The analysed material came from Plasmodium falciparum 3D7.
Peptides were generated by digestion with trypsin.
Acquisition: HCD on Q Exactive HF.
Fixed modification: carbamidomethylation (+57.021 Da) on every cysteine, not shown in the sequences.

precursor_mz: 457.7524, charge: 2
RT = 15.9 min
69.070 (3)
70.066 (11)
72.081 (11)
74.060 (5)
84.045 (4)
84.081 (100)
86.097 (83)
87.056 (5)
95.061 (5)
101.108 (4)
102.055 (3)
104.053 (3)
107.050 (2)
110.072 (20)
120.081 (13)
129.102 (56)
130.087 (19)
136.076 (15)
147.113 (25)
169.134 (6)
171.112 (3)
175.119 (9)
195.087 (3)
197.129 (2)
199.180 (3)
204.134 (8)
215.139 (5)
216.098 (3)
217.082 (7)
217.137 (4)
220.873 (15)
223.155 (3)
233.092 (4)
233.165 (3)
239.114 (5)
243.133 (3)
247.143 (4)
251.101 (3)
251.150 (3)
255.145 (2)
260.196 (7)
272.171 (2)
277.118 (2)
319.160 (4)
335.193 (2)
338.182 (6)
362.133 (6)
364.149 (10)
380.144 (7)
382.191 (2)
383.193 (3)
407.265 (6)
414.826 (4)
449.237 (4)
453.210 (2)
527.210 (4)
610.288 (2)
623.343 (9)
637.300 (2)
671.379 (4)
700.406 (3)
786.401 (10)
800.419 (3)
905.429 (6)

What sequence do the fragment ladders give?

Precursor neutral mass is 913.490 Da (m/z 457.7524, charge state 2+).

For the y series, read from the C-terminus and start from water plus a proton (19.018):
y1 147.113: +128.095 = K
y2 260.196: +113.083 = L/I
y3 407.265: +147.069 = F
y5 623.343: +216.078 = perhaps D + T, or E + S (order unknown)
y6 786.401: +163.058 = Y
From the last y ion to the intact peptide (MH+): 128.10 = K

These steps get as far as KY[216.078 Da]FLK, leaving the gaps open. Any L could be I.

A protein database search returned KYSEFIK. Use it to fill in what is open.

Gap 216.078 -> SE (216.075)
Its calculated mass is 913.491 Da, and the precursor gives 913.490.

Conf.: 0.98
Assigned peaks: 84.05 Imm-E-18; 84.08 Imm-K-17; 86.10 Imm-L/I; 101.11 a1; 102.06 Imm-E; 120.08 Imm-F; 129.10 y1-18; 130.09 y1-17; 136.08 Imm-Y; 147.11 y1; 260.20 y2; 362.13 internal YSE-18; 364.15 internal SEF; 380.14 internal YSE; 407.27 y3; 449.24 precursor-17^2+; 527.21 internal YSEF; 623.34 y5; 637.30 b5-18; 786.40 y6